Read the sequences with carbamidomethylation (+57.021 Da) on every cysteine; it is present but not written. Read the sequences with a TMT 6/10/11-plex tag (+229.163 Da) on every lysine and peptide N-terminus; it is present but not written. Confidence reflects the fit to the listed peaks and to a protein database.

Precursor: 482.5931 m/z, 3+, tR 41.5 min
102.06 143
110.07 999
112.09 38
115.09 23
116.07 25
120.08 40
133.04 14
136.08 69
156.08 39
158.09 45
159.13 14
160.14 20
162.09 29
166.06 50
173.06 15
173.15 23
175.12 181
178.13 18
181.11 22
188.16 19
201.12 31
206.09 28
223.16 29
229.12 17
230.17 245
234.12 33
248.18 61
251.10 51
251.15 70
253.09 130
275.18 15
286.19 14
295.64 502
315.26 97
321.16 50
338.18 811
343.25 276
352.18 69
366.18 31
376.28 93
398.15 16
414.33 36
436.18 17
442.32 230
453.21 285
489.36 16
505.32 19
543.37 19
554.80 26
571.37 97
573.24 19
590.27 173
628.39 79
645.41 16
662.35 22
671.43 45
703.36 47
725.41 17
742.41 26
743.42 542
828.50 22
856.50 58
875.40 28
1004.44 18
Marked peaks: imm. E = 102.06, imm. H = 110.07, imm. R-NH3 = 112.09, imm. Y = 136.08, y1-NH3 = 158.09, internal GD = 173.06, y1 = 175.12, internal VE-CO = 201.12, internal LH-CO = 223.16, internal VE = 229.12, whole tag = 230.17, internal LH = 251.15, internal HD = 253.09, y4 2+ = 295.64, a1 = 315.26, y2-NH3 = 321.16, y2 = 338.18, b1 = 343.25, y5 2+ = 352.18, internal DLH = 366.18, a2 = 414.33, y3-NH3 = 436.18, b2 = 442.32, y3 = 453.21, a3 = 543.37, b8 2+ = 554.80, b3 = 571.37, y4-NH3 = 573.24, y4 = 590.27, b4 = 628.39, y5 = 703.36, b5-H2O = 725.41, b5 = 743.42, a6 = 828.50, b6 = 856.50, y7 = 875.40, y8 = 1004.44
Shortlist:
* LVEGDLHDYR: 99%
Chemical formula: C61[13C]4H101N16[15N]O20; Calculated mass: 1444.7513 Da; Precursor mass error: +4.2 ppm; Backbone bonds with an ion: 9 of 9; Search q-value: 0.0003; Protein match: Transmembrane 9 superfamily member (TM9SF4, A0A669F9A3); Residues: 197-206; Stretches of unproven order: none

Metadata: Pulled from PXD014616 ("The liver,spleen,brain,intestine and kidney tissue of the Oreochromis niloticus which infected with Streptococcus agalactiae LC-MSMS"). Origin (species): Oreochromis niloticus niloticus. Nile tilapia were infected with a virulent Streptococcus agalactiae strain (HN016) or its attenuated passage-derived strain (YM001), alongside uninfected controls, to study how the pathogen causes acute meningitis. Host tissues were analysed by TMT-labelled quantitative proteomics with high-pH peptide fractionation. Conditions of this sample: fraction: 5. The sample was digested using trypsin. Recorded with HCD fragmentation (instrument: Q Exactive).